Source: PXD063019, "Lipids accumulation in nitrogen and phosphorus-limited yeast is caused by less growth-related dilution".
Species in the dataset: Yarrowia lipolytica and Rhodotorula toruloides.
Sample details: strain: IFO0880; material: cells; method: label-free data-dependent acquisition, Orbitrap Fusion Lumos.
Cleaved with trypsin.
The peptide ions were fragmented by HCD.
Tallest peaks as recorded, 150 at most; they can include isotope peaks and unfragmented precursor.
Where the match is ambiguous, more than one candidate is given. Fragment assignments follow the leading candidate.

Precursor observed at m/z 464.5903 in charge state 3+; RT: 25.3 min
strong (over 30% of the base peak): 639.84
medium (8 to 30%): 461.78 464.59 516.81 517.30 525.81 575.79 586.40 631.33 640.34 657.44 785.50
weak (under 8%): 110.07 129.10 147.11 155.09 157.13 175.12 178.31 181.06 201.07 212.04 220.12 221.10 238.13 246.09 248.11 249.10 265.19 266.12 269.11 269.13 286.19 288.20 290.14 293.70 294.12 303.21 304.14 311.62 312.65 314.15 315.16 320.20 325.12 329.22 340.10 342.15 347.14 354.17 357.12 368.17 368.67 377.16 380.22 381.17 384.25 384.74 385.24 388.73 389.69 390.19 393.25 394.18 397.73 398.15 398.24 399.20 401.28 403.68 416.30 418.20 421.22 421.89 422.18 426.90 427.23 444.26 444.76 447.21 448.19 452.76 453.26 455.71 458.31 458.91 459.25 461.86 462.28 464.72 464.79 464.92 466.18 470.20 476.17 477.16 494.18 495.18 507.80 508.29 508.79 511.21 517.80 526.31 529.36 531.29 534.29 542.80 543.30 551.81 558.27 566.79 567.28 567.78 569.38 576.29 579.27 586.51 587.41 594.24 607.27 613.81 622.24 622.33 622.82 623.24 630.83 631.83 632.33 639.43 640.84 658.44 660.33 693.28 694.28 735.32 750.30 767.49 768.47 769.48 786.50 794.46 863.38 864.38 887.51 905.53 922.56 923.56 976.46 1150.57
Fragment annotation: 147.11 (y1), 303.21 (y2), 416.30 (y3), 265.19 (y4++), 586.40 (y5), 293.70 (y5++), 657.44 (y6), 329.22 (y6++), 785.50 (y7), 393.25 (y7++), 922.56 (y8), 461.78 (y8++), 525.81 (y9++), 639.84 (y10++), 426.90 (y10+++), 342.15 (b2), 470.20 (b3), 607.27 (b4), 304.14 (b4++), 735.32 (b5), 368.17 (b5++), 403.68 (b6++), 863.38 (b7), 976.46 (b8), 129.10 (y1-H2O), 286.19 (y2-NH3), 569.38 (y5-NH3), 768.47 (y7-NH3), 384.74 (y7-NH3++), 905.53 (y8-NH3), 517.30 (y9-NH3++), 631.33 (y10-NH3++), 314.15 (a2), 579.27 (a4), 458.91 (precursor-NH3+++), 464.59 (precursor+++), 238.13 (internal QH-CO), 266.12 (internal QH), 357.12 (internal C[Nethylmaleimide]Q), 394.18 (internal QHQ), 494.18 (internal C[Nethylmaleimide]QH), 622.24 (internal C[Nethylmaleimide]QHQ), 110.07 (imm. H), 315.16 (a2 isotope), 368.67 (b5++ isotope), 385.24 (y7-NH3++ isotope), 427.23 (y10+++ isotope), 459.25 (precursor-NH3+++ isotope), 462.28 (y8++ isotope), 464.92 (precursor+++ isotope), 495.18 (internal C[Nethylmaleimide]QH isotope), 517.80 (y9-NH3++ isotope), 526.31 (y9++ isotope), 587.41 (y5 isotope), 631.83 (y10-NH3++ isotope), 632.33 (y10-NH3++ 2nd isotope), 640.34 (y10++ isotope), 640.84 (y10++ 2nd isotope), 658.44 (y6 isotope), 769.48 (y7-NH3 isotope), 786.50 (y7 isotope), 864.38 (b7 isotope), 923.56 (y8 isotope)
Candidates, best first:
1. IC[Nethylmaleimide]QHQAGLIRK (confident, 99%)
Chemical formula: C60H102N20O16S
Precursor mass error: -0.9 ppm
Backbone bonds with an ion: 10 of 10
Source protein: FGENESH: predicted gene_6.216 protein (FGENESH: predicted gene_6.216, A0A061B553)
Neutral mass: 1390.749 Da
Residues the ladder does not order: none